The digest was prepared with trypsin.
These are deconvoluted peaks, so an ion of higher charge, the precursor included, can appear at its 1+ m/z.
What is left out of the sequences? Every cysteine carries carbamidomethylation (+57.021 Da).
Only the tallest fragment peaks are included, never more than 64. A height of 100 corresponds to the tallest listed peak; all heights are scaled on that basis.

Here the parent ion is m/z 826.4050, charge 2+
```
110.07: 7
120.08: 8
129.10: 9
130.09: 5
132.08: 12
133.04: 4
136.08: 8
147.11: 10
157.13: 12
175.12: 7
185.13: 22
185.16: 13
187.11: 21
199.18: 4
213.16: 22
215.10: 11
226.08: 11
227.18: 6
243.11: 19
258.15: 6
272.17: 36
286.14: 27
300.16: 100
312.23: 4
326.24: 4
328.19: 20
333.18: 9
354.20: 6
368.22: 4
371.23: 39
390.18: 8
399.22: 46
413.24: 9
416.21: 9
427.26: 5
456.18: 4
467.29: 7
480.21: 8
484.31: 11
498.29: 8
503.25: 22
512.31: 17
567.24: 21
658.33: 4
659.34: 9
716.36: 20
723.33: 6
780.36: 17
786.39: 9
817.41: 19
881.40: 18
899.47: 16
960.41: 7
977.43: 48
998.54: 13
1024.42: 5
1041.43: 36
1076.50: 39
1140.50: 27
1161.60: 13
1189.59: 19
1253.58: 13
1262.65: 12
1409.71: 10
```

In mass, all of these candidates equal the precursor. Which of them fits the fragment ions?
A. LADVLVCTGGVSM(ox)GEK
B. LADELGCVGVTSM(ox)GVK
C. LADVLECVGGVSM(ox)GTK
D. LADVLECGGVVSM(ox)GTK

A.

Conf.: very strong
Matched peaks: y1 = 147.11 | y3 = 333.18 | y4 = 480.21 | y5 = 567.24 | y7 = 723.33 | y8 = 780.36 | y9 = 881.40 | y10 = 1041.43 | y11 = 1140.50 | y12 = 1253.58 | b2 = 185.13 | b3 = 300.16 | b4 = 399.22 | b5 = 512.31 | y1-H2O = 129.10 | y1-NH3 = 130.09 | y2-H2O = 258.15 | y4-CH4SO = 416.21 | y5-CH4SO = 503.25 | y7-CH4SO = 659.34 | y8-CH4SO = 716.36 | y10-CH4SO = 977.43 | y11-CH4SO = 1076.50 | y12-CH4SO = 1189.59 | a2 = 157.13 | a4 = 371.23 | a5 = 484.31 | parent-H2O++ = 817.41 | internal ADV = 286.14 | internal VLV = 312.23 | internal DVL = 328.19 | internal DVLV = 427.26 | Imm-C(cam) = 133.04